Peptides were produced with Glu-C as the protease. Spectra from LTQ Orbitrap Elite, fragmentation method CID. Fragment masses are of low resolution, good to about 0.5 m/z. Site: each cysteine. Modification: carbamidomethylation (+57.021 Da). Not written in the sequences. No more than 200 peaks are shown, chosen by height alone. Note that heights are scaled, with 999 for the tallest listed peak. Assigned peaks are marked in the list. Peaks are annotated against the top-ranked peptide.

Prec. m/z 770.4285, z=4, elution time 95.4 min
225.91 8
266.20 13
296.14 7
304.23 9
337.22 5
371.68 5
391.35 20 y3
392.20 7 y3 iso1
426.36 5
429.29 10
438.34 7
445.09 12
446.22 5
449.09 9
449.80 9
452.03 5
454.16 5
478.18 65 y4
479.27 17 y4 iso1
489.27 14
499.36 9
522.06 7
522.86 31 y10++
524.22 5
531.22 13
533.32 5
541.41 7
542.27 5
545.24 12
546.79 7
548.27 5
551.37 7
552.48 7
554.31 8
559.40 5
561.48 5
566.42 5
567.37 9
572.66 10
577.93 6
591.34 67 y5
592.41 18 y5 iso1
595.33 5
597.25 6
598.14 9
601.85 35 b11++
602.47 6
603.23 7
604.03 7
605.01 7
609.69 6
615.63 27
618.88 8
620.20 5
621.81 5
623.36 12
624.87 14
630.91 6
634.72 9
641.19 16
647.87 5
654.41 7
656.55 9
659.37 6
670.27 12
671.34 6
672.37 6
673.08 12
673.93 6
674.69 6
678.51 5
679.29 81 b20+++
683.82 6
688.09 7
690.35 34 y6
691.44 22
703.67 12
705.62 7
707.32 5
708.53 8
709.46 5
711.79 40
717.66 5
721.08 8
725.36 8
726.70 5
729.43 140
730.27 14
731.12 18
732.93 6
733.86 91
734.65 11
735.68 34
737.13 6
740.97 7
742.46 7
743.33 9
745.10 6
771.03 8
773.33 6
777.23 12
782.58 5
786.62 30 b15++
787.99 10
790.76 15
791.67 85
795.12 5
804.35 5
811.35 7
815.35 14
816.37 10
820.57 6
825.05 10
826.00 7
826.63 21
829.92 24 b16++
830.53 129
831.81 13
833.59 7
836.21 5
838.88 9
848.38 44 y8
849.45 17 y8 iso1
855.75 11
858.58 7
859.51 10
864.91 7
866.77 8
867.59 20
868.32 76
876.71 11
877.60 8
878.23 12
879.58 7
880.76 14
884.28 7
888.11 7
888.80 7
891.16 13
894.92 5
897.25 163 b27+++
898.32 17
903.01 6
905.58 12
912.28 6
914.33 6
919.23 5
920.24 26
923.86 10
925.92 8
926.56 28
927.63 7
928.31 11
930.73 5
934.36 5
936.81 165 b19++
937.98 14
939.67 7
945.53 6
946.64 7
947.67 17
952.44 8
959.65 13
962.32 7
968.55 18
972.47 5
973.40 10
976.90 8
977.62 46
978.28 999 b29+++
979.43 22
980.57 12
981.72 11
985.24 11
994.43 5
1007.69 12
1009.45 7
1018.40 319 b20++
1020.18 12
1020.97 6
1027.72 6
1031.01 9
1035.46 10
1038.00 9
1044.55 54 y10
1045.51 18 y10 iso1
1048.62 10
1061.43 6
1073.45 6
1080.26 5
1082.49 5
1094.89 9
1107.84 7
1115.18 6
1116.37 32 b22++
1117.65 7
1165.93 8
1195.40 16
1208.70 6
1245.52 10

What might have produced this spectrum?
{"HSNVKPDVVILGKAISGGVYPVSAVLSSRE": "99%"}

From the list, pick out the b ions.
b11, b15, b16, b19, b20, b22, b27 and b29.

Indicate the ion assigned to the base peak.
Ion b29+++ is the peak at m/z 978.28: the first 29 residues (HSNVKPDVVILGKAISGGVYPVSAVLSSR), charge 3+.

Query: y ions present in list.
y3, y4, y5, y6, y8 and y10.